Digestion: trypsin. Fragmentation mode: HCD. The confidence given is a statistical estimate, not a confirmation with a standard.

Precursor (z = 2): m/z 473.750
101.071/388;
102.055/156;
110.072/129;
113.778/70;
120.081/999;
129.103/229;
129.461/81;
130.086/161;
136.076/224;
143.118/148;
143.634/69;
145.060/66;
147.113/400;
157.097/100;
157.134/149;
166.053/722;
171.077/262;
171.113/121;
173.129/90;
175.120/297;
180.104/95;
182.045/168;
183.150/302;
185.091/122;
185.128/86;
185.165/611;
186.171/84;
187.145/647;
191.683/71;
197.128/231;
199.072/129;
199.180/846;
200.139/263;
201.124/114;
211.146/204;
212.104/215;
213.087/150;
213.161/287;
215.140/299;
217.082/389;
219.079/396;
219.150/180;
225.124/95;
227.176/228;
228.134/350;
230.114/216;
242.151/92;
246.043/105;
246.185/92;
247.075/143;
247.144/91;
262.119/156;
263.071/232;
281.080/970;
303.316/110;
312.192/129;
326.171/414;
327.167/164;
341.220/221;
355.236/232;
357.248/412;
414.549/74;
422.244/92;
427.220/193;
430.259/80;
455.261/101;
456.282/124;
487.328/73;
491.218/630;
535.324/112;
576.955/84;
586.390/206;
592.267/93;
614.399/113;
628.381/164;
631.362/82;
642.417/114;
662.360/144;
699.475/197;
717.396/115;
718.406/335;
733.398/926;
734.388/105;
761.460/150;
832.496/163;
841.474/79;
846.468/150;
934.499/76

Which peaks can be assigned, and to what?
281.08 y2; 199.18 a2; 166.05 y1; 491.22 y4; 326.17 internal PID; 217.08 y2-CH4SO; 101.07 Imm-Q; 355.24 b3; 263.07 y2-H2O; 227.18 b2; 427.22 y4-CH4SO; 327.17 internal QTP; 102.06 y1-CH4SO; 312.19 internal TPI; 456.28 b4; 535.32 b5-H2O; 592.27 y5

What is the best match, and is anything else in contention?
LLQTPIDM(+15.99), probability 0.98